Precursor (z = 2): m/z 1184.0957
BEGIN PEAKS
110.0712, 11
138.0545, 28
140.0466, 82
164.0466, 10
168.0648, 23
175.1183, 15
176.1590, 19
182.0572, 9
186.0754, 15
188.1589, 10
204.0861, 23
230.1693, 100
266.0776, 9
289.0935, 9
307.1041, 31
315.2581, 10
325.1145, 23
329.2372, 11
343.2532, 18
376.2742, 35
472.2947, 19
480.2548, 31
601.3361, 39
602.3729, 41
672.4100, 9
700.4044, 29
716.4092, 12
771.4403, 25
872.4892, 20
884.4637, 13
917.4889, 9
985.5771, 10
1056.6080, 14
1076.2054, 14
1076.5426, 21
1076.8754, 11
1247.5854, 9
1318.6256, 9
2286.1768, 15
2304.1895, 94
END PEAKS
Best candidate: (+229.16)-LEEVATLAC(+57.02)SM(+15.99)SNNPEK(+229.16), 99%
Calculated mass: 2366.1863 Da | Explained intensity: 44% | Bonds covered: 12 of 16 | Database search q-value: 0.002 | Protein match: Catenin alpha (NEMVEDRAFT_v1g82641, A7RIF5) | Protein positions: 416-432 | Protein's organism: Nematostella vectensis
Ion assignments: whole tag = 230.1693; y3 = 602.3729; b3 = 601.3361; y1 = 376.2742; b4 = 700.4044; b5 = 771.4403; b6 = 872.4892; b2 = 472.2947; b1 = 343.2532; b8 = 1056.6080; y4 = 716.4092; b7 = 985.5771; a1 = 315.2581; a4 = 672.4100; y9-CH4SO = 1247.5854; y10-CH4SO = 1318.6256; y6 = 917.4889

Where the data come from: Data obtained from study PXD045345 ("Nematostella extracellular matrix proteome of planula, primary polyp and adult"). Source species: Nematostella vectensis. For digestion, trypsin was used. Note that the instrument was Q Exactive.